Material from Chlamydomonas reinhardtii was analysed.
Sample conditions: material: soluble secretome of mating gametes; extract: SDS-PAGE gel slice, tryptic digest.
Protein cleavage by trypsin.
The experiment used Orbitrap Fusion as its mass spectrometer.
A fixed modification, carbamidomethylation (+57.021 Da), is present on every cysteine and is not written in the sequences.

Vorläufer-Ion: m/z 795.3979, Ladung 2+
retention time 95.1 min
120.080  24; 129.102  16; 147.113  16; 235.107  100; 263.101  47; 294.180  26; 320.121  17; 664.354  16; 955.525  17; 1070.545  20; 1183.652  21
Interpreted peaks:
- 147.113: y1 +K
- 294.180: y2 +F
- 955.525: y7
- 1070.545: y8 +D
- 1183.652: y9 +L
- 664.354: y11 2+ +GS
- 263.101: b2 +DF
- 320.121: b3 +G
- 129.102: y1-H2O
- 235.107: a2
- 120.080: Imm-F
Proposed peptides:
1. DFGSLDKFKEEFK (prob. 0.99)
Calculated monoisotopic mass: 1588.7773 Da; Precursor error: +2.5 ppm; Explained intensity: 100%; Bond coverage: 7 of 12; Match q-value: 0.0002; Precursor neutral mass: 1588.781 Da; Residues the ladder does not order: D1-F2, K7-E11